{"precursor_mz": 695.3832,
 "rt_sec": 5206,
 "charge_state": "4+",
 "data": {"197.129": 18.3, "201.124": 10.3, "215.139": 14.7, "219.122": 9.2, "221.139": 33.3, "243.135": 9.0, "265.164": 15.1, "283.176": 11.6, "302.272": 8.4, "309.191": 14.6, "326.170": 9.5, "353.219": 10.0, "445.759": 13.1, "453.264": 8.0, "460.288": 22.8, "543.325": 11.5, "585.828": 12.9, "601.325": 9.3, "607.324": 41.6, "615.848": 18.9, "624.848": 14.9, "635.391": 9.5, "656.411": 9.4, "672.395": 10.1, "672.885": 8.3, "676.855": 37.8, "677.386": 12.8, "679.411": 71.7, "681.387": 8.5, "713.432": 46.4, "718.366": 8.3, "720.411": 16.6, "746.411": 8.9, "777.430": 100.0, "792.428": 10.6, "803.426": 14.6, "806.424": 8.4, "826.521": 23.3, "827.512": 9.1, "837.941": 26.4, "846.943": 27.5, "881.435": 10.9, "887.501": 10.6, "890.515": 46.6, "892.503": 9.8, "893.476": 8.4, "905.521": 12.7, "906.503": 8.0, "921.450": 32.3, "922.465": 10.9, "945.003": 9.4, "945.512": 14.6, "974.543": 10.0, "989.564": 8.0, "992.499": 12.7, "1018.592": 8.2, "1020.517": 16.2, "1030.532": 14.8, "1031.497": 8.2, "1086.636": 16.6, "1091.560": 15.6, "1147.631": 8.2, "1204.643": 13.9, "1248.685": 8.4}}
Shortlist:
1. TKHPNLTILETIEDSPVLGLM[+15.9949]SVVR | 99%
Chemical formula: C122H208N32O39S
Calculated mass: 2777.4997 Da
Cleavages seen: 14 of 24
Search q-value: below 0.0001
Organism: Ectocarpus siliculosus
Precursor neutral mass: 2777.504 Da
Marked peaks: {"460.288": "y4", "607.324": "y5", "720.411": "y6", "777.430": "y7", "890.515": "y8", "445.759": "y8^2", "989.564": "y9", "1086.636": "y10", "792.428": "b7", "905.521": "b8", "453.264": "b8^2", "1018.592": "b9", "1147.631": "b10", "1248.685": "b11", "624.848": "b11^2", "681.387": "b12^2", "803.426": "b14^2", "846.943": "b15^2", "945.003": "b17^2", "543.325": "y5-64", "656.411": "y6-64", "713.432": "y7-64", "887.501": "b8-18", "615.848": "b11-18^2", "672.395": "b12-18^2", "672.885": "b12-17^2", "837.941": "b15-18^2", "197.129": "PV internal", "215.139": "LT internal", "243.135": "LE internal", "945.512": "b17^2 M+1"}

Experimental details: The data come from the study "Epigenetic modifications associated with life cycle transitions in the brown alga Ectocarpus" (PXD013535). The biological source of the sample is Ectocarpus siliculosus. Sample details: strain: Ec32; material: histones from isolated nuclei; extract: acid-extracted histones, SDS-PAGE gel band, protease digest. The sample was digested using trypsin. The instrument in this experiment was Q Exactive HF-X; ions were fragmented by HCD.